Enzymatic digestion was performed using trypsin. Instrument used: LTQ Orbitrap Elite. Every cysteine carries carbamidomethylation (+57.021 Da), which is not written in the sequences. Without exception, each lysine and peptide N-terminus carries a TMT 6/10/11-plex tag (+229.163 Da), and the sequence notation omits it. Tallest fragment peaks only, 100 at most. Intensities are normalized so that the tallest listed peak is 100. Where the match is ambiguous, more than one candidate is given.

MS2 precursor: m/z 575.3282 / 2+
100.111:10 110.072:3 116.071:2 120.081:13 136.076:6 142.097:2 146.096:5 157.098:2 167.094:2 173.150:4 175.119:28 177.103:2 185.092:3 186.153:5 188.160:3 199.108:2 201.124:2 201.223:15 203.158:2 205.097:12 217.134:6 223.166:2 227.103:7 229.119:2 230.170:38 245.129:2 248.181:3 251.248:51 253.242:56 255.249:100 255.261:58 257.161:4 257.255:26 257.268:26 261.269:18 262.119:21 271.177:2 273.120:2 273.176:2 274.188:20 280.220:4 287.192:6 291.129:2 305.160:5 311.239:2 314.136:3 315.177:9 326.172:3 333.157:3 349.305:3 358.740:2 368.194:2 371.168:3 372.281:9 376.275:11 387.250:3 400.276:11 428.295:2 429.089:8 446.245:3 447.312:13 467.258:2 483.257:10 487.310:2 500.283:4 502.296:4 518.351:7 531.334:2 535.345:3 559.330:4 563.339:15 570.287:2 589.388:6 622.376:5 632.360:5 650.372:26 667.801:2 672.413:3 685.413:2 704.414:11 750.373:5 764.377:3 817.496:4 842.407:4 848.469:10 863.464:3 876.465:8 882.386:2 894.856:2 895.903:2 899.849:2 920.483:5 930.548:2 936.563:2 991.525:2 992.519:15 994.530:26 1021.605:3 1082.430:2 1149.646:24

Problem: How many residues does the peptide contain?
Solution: Residue count: 8.

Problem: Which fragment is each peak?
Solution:
ion	m/z
imm. Y	136.076
y1	175.119
whole tag	230.170
y2-NH3	257.161
y2	274.188
b1	287.192
a2	372.281
b2	400.276
y4-NH3	483.257
y4	500.283
a3	535.345
b3	563.339
y5-NH3	570.287
a4	622.376
b4-H2O	632.360
b4	650.372
y6	750.373
a6	848.469
y7	863.464
b6	876.465
prec	1149.646

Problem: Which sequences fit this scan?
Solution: GLYSPEVR, very strong

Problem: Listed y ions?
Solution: y1, y2, y4, y6 and y7.

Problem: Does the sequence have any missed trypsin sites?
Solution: Zero missed sites.